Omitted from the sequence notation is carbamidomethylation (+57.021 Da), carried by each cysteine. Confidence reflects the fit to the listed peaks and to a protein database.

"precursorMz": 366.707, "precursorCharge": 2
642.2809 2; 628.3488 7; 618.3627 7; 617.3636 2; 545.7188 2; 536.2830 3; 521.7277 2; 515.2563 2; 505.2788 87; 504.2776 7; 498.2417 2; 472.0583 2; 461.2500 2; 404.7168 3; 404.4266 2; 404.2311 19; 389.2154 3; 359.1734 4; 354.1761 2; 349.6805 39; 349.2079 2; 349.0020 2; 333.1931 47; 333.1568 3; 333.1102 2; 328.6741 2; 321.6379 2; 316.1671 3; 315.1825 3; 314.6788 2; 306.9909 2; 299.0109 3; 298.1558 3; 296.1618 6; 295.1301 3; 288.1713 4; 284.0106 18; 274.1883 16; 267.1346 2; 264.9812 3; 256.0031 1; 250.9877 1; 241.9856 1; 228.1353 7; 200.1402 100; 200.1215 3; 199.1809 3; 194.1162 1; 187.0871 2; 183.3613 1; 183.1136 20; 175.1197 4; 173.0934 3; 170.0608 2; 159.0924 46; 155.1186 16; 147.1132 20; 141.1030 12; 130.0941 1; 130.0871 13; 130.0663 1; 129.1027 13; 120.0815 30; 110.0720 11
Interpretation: NITAWK
Assignment confidence: 0.98
Protein: TATA box-binding protein-associated factor RNA polymerase I subunit A (TAF1A, Q15573)
Location: 345-350
Taxon: Homo sapiens
Measured neutral mass: 731.399 Da
Peak assignments:
| m/z | ion |
|---|---|
| 147.1132 | y1 |
| 333.1931 | y2 |
| 404.2311 | y3 |
| 505.2788 | y4 |
| 618.3627 | y5 |
| 228.1353 | b2 |
| 129.1027 | y1-H2O |
| 130.0871 | y1-NH3 |
| 315.1825 | y2-H2O |
| 316.1671 | y2-NH3 |
| 200.1402 | a2 |
| 173.0934 | int(TA) |
| 359.1734 | int(TAW) |
| 159.0924 | Imm-W |

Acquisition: Sample from Homo sapiens. Cleaved with trypsin. Fragmentation = HCD.